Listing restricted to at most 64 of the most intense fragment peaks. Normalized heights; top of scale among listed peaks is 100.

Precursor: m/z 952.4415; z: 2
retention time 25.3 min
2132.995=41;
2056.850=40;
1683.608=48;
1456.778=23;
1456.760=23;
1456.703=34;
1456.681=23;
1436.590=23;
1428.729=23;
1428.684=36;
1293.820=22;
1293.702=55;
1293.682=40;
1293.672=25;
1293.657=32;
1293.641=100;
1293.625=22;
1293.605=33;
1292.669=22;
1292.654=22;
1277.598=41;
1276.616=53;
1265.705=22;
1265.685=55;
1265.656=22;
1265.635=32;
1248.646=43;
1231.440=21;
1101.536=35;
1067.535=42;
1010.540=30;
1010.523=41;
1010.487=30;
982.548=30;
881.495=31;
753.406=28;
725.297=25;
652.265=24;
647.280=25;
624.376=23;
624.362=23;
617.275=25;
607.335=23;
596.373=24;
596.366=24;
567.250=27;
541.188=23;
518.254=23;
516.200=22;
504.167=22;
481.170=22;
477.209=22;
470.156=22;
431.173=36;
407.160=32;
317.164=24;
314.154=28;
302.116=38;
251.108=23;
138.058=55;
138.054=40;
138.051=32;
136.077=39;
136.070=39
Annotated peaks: 136.077 imm. Y, 596.366 a(5), 607.335 b(5)-NH3, 624.362 b(5), 753.406 b(6), 1010.523 b(8), 1067.535 b(9), 1265.635 a(11), 1276.616 b(11)-NH3, 1277.598 b(11)-NH3 isotope, 1293.625 b(11), 1428.684 a(12), 1456.681 b(12)
Leading candidate: RAPWIEQEGPEYWDQ, probability 0.99
Modified residues: none; Theoretical neutral mass: 1902.8537 Da; Share of listed intensity explained: 21%; Bonds covered: 6 of 14; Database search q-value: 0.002; Taxon: Homo sapiens; Measured neutral mass: 1902.868 Da

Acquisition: The sample analysed here came from Homo sapiens. Recorded for this sample: run type: fraction series; strain: IHW09023; material: HLA-homozygous B lymphoblastoid cells; medium: RPMI with 15% fetal bovine serum and sodium pyruvate; extract: HLA-DQ-bound peptides (SPVL3 antibody affinity eluate); fraction: RP-HPLC fraction 23. The peptides were not produced by a protease digestion step. Mass spectrometer used: TripleTOF 5600.